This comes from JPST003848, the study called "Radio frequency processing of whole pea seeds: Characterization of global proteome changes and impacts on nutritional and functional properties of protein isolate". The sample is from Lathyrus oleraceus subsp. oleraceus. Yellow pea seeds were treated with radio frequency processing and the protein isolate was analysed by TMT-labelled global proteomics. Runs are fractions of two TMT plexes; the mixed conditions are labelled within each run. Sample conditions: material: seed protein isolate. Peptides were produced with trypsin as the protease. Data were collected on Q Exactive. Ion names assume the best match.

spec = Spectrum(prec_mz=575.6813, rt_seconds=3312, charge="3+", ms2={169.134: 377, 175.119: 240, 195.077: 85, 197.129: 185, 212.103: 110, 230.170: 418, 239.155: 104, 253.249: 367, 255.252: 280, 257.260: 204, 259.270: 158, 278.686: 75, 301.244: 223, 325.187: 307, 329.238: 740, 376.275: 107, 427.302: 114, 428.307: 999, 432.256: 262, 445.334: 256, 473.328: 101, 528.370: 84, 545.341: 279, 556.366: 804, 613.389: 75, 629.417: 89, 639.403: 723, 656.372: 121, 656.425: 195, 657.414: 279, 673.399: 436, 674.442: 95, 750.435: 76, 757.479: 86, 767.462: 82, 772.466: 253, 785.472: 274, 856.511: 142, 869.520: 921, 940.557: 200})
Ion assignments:
y1: 175.119
y4: 432.256
y5: 545.341
y6: 673.399
y7: 772.466
y8: 869.520
y9: 940.557
b1: 329.238
b2: 428.307
b3: 556.366
b4: 657.414
b5: 785.472
b6: 856.511
y6-NH3: 656.372
b4-H2O: 639.403
b5-H2O: 767.462
a1: 301.244
a3: 528.370
a4: 629.417
a5: 757.479
internal PV-CO: 169.134
internal PV: 197.129
internal PVQ: 325.187
tag ion: 230.170
Peptide matches:
- (tmt)-VVQTQAPVQLGSLR: 99%
PTMs: a TMT 6/10/11-plex tag on the N-terminus
Chemical formula: C73[13C]4H134N21[15N]O22
Theoretical neutral mass: 1724.0148 Da
Precursor error: +4.2 ppm
Share of listed intensity explained: 78%
Observed mass: 1724.022 Da
Order taken from the database: G11-L13